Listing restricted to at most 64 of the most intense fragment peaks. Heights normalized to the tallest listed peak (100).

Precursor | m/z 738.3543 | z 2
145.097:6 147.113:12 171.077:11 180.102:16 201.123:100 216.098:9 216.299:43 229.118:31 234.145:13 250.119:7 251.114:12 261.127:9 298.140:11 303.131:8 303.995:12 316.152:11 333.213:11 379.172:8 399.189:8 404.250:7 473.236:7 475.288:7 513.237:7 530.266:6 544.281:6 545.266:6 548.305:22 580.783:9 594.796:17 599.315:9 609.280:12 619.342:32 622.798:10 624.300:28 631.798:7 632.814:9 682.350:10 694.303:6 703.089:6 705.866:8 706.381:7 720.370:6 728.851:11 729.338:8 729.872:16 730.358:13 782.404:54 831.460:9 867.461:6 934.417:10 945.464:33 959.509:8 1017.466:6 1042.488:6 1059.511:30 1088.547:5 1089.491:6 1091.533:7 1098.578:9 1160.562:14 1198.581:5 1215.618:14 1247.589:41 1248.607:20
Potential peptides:
1. DISTNYYASQK[+58.0055]K | 75%
Neutral mass: 1474.694 Da
Fragment matches: y1 (147.113) | y2 (333.213) | y4 (548.305) | y5 (619.342) | y6 (782.404) | y7 (945.464) | y7²⁺ (473.236) | y8 (1059.511) | y9 (1160.562) | y9²⁺ (580.783) | y10 (1247.589) | y10²⁺ (624.300) | b2 (229.118) | b3 (316.152) | b6 (694.303) | y8-NH3 (1042.488) | b3-H2O (298.140) | b4-H2O (399.189) | a2 (201.123) | internal TN (216.098) | internal STN (303.131)

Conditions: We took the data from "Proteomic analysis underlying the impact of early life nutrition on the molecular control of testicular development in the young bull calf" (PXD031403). The analysed material came from Bos taurus. The sample: material: testes parenchyma. enzyme=trypsin. Precursors were fragmented using HCD; instrument: Q Exactive.